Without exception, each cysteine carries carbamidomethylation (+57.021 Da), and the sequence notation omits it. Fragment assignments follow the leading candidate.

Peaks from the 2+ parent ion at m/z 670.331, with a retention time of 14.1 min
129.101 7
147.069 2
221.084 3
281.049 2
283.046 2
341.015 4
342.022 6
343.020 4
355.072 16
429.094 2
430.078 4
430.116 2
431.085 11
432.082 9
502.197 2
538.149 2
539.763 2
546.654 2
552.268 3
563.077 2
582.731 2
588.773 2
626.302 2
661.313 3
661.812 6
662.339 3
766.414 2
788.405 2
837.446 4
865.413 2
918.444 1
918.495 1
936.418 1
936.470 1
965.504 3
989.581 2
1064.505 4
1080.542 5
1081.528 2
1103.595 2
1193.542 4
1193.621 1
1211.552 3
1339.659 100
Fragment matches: 552.27 is y4 | 766.41 is y6 | 837.45 is y7 | 965.50 is y8 | 1080.54 is y9 | 1211.55 is y10 | 788.41 is b7 | 1064.51 is b9 | 1193.54 is b10 | 918.44 is b8-NH3 | 588.77 is b10-NH3^2+ | 661.81 is prec-NH3^2+ | 1339.66 is prec
Possible peptides:
1) KMDQALTFEEK, probability 99%
Modified residues: none; Theoretical neutral mass: 1338.6490 Da; Share of listed intensity explained: 56%; Bond coverage: 8 of 10; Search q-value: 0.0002; Observed mass: 1338.647 Da; Stretches of unproven order: L6-T7, F8-E9

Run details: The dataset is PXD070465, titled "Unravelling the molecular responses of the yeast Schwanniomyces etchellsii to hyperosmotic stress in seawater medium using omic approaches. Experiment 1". Sample details: organism: Schwanniomyces etchellsii; strain: CECT 11406; material: yeast cells. Proteins were proteolysed with trypsin. Instrument for these spectra: TripleTOF 6600+.